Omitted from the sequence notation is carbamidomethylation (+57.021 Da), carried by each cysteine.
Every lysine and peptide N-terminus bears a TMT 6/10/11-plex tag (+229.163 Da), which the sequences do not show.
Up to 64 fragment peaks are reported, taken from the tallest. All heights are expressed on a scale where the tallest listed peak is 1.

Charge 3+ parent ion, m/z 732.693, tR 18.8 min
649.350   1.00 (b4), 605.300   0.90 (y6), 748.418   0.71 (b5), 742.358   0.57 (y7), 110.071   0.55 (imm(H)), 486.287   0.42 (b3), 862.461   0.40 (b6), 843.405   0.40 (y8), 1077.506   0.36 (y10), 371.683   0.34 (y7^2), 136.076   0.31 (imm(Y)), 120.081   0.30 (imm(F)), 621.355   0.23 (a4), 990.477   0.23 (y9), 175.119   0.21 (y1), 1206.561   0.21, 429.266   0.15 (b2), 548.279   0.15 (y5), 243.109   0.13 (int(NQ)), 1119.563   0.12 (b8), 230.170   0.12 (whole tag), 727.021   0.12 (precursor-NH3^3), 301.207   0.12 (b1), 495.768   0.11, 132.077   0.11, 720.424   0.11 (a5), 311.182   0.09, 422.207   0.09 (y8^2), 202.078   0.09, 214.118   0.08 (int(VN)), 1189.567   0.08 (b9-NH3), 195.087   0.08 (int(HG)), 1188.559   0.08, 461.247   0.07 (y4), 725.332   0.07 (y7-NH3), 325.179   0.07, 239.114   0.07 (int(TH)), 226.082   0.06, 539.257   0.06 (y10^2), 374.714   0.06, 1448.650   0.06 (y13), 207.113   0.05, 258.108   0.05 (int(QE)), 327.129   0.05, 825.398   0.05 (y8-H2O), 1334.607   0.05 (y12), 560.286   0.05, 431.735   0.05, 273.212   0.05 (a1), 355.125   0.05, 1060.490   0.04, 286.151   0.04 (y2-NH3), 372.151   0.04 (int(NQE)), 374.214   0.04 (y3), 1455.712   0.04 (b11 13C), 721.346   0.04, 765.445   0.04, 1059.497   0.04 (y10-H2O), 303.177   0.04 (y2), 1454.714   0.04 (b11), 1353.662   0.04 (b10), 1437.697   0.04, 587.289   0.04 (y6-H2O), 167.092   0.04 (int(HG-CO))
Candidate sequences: {"AQGYVNQESFTHGSSAQR": 0.99}
Formula: C90[13C]4H143N28[15N]O32; Theoretical neutral mass: 2195.0558 Da; Matched intensity: 88%; Bond coverage: 16 of 17; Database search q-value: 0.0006; Measured neutral mass: 2195.057 Da; Residues whose order the peaks leave open: Q7-E8

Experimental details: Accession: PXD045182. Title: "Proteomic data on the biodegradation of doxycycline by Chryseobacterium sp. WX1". Sample: Chryseobacterium sp. P567. Cleaved with trypsin. The fragmentation method was HCD, and the measurements were made on Orbitrap Exploris 480.